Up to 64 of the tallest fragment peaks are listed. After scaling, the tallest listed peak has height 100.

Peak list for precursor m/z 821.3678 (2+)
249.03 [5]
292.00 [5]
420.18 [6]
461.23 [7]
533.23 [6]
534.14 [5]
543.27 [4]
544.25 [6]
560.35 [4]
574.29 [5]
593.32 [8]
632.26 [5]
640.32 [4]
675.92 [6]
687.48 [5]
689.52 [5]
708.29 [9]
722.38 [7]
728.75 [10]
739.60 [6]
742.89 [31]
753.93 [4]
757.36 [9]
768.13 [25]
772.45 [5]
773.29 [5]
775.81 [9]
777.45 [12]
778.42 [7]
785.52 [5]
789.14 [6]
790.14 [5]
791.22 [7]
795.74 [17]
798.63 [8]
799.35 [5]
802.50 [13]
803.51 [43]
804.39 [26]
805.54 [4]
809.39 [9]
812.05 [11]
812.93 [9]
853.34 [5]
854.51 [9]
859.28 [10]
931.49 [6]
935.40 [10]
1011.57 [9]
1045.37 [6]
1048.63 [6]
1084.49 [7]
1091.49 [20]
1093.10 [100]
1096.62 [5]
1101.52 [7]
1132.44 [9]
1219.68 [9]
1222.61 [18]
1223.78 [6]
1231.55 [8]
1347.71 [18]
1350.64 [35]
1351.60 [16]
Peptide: YQGAMC[Carbamidomethyl]DELLNEAK (prob. 99%)
PTMs: carbamidomethylation on C6; Calculated mass: 1640.7174 Da; Precursor mass error: +2.2 ppm; Bond coverage: 7 of 13; Protein match: Ribonuclease Z (rnz, A0A7W0BWF6); Neutral mass: 1640.721 Da
Marked peaks:
249.03 [5] (?)
292.00 [5] (b2)
420.18 [6] (b4)
461.23 [7] (y4)
533.23 [6] (b5-18)
534.14 [5] (?)
543.27 [4] (?)
544.25 [6] (?)
560.35 [4] (?)
574.29 [5] (y5)
593.32 [8] (?)
632.26 [5] (?)
640.32 [4] (?)
675.92 [6] (y12^2)
687.48 [5] (y6)
689.52 [5] (?)
708.29 [9] (?)
722.38 [7] (?)
728.75 [10] (?)
739.60 [6] (?)
742.89 [31] (?)
753.93 [4] (?)
757.36 [9] (?)
768.13 [25] (?)
772.45 [5] (?)
773.29 [5] (?)
775.81 [9] (?)
777.45 [12] (?)
778.42 [7] (?)
785.52 [5] (?)
789.14 [6] (?)
790.14 [5] (?)
791.22 [7] (?)
795.74 [17] (?)
798.63 [8] (?)
799.35 [5] (y7-17)
802.50 [13] (?)
803.51 [43] (?)
804.39 [26] (?)
805.54 [4] (?)
809.39 [9] (b7-17)
812.05 [11] (?)
812.93 [9] (?)
853.34 [5] (?)
854.51 [9] (?)
859.28 [10] (?)
931.49 [6] (y8)
935.40 [10] (?)
1011.57 [9] (?)
1045.37 [6] (?)
1048.63 [6] (?)
1084.49 [7] (?)
1091.49 [20] (y9)
1093.10 [100] (?)
1096.62 [5] (?)
1101.52 [7] (?)
1132.44 [9] (?)
1219.68 [9] (?)
1222.61 [18] (y10)
1223.78 [6] (y10 M+1)
1231.55 [8] (?)
1347.71 [18] (?)
1350.64 [35] (y12)
1351.60 [16] (y12 M+1)

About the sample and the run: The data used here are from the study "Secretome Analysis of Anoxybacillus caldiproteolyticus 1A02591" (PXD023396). Species of origin: Thermaerobacillus caldiproteolyticus. Conditions of this sample: strain: 1A02591; material: culture supernatant (secretome); medium: casein medium (0.3% casein, 0.2% yeast extract, artificial seawater, pH 7.5); time: 12 h growth at 55°C; extract: TCA/acetone precipitated proteins, trypsin digest; genome: JAEILW000000000. Protease: trypsin. Spectra were acquired by CID fragmentation; the instrument was LTQ Orbitrap Elite. MS2 resolution: low (0.5 m/z tolerance).